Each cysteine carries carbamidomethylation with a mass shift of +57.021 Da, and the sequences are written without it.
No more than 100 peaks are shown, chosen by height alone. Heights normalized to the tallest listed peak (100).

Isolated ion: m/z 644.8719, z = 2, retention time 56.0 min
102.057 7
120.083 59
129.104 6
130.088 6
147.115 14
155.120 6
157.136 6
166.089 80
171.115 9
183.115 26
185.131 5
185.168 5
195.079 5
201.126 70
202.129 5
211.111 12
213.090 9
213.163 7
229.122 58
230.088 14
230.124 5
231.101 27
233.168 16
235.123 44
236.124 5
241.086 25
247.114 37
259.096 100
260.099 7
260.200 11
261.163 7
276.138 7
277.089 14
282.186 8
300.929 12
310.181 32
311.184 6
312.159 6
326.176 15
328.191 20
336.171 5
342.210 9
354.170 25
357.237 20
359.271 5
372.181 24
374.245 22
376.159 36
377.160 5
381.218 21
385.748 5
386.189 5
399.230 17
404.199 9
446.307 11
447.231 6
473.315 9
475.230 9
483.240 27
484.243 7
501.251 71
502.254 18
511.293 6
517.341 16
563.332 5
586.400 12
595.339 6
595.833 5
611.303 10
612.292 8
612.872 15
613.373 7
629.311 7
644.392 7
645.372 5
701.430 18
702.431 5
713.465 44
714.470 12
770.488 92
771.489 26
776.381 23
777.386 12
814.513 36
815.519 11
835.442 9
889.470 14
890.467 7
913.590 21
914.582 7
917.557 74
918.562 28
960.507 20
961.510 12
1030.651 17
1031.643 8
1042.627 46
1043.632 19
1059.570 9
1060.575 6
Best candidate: VM(+15.99)EVLDLVNLK, near certain
Modifications: oxidation on M2 | Chemical formula: C57H101N13O18S | Calculated monoisotopic mass: 1287.7108 Da | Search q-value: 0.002 | Protein: Cell division ATP-binding protein FtsE (ftsE, A0A1D2LB10) | Position in protein: 118-128 | Protein's organism: Brochothrix thermosphacta | Observed mass: 1287.729 Da
Labelled peaks:
imm E	102.057
y1-H2O	129.104
y1-NH3	130.088
y1	147.115
b2-CH4SO	183.115
b2	247.114
y2	260.200
b3-CH4SO	312.159
y6-H2O++	342.210
y3	374.245
b3	376.159
b3 iso1	377.160
a4	447.231
y4	473.315
b4	475.230
y5	586.400
y10++	595.339
parent-CH4SO++	612.872
parent-CH4SO++ iso1	613.373
y6	701.430
y6 iso1	702.431
y7	814.513
y7 iso1	815.519
y8	913.590
y9	1042.627
y9 iso1	1043.632

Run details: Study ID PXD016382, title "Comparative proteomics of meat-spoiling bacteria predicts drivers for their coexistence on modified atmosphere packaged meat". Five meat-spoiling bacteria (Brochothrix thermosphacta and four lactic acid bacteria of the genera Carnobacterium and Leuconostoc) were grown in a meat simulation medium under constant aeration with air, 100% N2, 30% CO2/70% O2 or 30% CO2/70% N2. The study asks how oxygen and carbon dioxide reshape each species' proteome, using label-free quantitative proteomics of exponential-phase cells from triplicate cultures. Recorded for this sample: material: bacterial cells; medium: meat simulation medium; time: exponential growth phase. Digest: trypsin. How were the spectra acquired? On Q Exactive HF-X, using HCD.